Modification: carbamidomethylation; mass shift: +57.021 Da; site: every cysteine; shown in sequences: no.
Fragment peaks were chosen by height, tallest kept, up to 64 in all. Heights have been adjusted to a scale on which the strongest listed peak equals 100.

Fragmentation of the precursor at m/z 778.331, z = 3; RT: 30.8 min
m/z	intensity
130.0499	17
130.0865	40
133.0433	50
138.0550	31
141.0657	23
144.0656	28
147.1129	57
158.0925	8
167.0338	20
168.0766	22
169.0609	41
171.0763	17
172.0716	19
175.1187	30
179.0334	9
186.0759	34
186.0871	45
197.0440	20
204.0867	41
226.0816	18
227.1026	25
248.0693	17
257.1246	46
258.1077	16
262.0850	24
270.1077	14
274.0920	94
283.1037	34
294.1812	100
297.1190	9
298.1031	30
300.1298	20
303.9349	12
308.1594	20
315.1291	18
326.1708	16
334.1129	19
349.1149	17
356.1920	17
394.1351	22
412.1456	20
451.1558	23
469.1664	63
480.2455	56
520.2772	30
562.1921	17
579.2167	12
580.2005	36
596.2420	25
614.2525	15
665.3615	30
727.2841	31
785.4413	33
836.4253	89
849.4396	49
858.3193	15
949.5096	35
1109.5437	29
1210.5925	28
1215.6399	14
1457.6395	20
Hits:
#1 QGENGQMMSCTCLGNGKGEFK, probability 99%
PTMs: only the fixed ones; Elemental formula: C92H149N29O34S4; Theoretical neutral mass: 2331.9705 Da; Cleavages seen: 12 of 20; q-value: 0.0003; Protein's organism: Equus caballus
Peak identities: 130.09 -> y1-17 | 133.04 -> imm(C(cam)) | 147.11 -> y1 | 158.09 -> a2 | 168.08 -> b2-18 | 169.06 -> b2-17 | 172.07 -> internal NG | 186.09 -> b2 | 248.07 -> internal SC | 262.09 -> internal CT | 294.18 -> y2 | 297.12 -> b3-18 | 298.10 -> b3-17 | 300.13 -> internal NGQ | 315.13 -> b3 | 349.11 -> internal SCT | 412.15 -> b4-17 | 469.17 -> b5-17 | 480.25 -> y4 | 596.24 -> b6-18 | 614.25 -> b6 | 665.36 -> y6 | 727.28 -> b7-18 | 836.43 -> y8 | 858.32 -> b8-18 | 949.51 -> y9 | 1109.54 -> y10 | 1210.59 -> y11 | 1457.64 -> y13

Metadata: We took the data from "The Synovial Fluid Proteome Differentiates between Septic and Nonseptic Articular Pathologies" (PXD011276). Biological source: Equus caballus. Sample details: material: synovial fluid; health: osteochondrosis; extract: ProteoMiner low-abundance protein enrichment, on-bead tryptic digest. Enzyme: trypsin. The instrument was Q Exactive.